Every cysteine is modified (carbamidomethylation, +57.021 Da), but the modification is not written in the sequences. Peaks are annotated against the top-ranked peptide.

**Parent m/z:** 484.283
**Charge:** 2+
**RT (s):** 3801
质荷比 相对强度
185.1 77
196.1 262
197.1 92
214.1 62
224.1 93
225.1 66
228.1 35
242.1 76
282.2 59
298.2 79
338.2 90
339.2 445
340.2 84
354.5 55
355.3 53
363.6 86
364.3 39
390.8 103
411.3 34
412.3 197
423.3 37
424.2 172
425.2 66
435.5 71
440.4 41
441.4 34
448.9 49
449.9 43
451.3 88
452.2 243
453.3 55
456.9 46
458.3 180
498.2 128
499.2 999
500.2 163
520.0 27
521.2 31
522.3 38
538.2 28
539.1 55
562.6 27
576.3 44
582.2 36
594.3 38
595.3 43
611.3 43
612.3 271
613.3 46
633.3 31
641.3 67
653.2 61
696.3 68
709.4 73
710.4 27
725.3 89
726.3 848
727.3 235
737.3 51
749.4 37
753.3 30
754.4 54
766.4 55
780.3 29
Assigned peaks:
- y1, 185.1
- y2, 298.2
- y3, 412.3
- y4, 499.2
- y5, 612.3
- y6, 726.3
- y6^2, 363.6
- b2, 242.1
- y5-H2O, 594.3
- y5-NH3, 595.3
- y6-NH3, 709.4
- b2-H2O, 224.1
- b3-H2O, 338.2
- b3-NH3, 339.2
- b4-H2O, 451.3
- b4-NH3, 452.2
- b5-H2O, 538.2
- b5-NH3, 539.1
- b6-NH3, 653.2
- b7-NH3, 766.4
- a2, 214.1
- b4-NH3+i, 453.3
- y4+i, 500.2
- y5+i, 613.3
- y6-NH3+i, 710.4
- y6+i, 727.3
Putative peptide: QINLSNIR(+10) [very strong]
PTMs: a heavy SILAC label on R8
Formula: C34[13C]6H72N10[15N]4O13
Cleavages seen: 6 of 7
Observed mass: 966.551 Da
Residues the ladder does not order: Q1-I2

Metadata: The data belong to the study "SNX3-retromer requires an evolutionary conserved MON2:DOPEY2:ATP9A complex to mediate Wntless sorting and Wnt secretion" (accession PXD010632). The sample comes from Homo sapiens. Experimental condition: strain: RPE-1; material: cell lysate; extract: GFP nanotrap immunoprecipitation; silac channels: GFP (light), GFP-SNX3 (medium), GFP-SNX12 (heavy). Peptides were produced with trypsin as the protease. Acquisition details: instrument LTQ Orbitrap Velos, fragmentation CID. The fragment scans are low resolution (about ±0.5 m/z).